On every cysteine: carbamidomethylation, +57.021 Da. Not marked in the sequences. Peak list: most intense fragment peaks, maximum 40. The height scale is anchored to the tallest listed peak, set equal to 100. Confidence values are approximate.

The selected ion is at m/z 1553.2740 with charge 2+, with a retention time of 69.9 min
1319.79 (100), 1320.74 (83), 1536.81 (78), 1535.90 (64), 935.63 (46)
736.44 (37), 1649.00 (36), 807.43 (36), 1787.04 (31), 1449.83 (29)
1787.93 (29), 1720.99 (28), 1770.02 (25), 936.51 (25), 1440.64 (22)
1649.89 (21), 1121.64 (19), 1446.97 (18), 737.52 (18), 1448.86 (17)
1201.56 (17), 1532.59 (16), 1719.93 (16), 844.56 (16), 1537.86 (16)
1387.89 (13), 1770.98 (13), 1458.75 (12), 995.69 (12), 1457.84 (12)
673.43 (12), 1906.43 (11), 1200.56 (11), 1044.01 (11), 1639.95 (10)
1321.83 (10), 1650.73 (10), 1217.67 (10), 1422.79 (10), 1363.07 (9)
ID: APVVFCAVNNQWAISEPTSVQAPTSLYR
Confidence: high
Mods: only the fixed ones | Formula: C139H213N37O42S | Monoisotopic mass: 3104.5390 Da | Backbone bonds with an ion: 11 of 27 | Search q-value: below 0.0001 | Precursor neutral mass: 3104.533 Da | Residues whose order the peaks leave open: A1-V8, N9-Q11, P17-T18, S19-V20, P23-R28
Fragment matches: y6 736.44, y7 807.43, y8 935.63, y10 1121.64, y12 1319.79, y13 1448.86, y14 1535.90, y15 1649.00, y16 1719.93, b8 844.56, b11 1200.56, b13 1457.84, b16 1787.04, b13-NH3 1440.64, b15-H2O 1639.95, b16-NH3 1770.02, y6 isotope 737.52, y8 isotope 936.51, y12 isotope 1320.74, b13 isotope 1458.75, y15 isotope 1649.89, b16-NH3 isotope 1770.98, b16 isotope 1787.93

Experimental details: The sample originates from Cutibacterium granulosum DSM 20700. The enzyme used for digestion was trypsin. Spectra were recorded on Orbitrap Fusion Lumos using CID fragmentation. Low-resolution MS/MS; allow 0.5 m/z on fragment masses.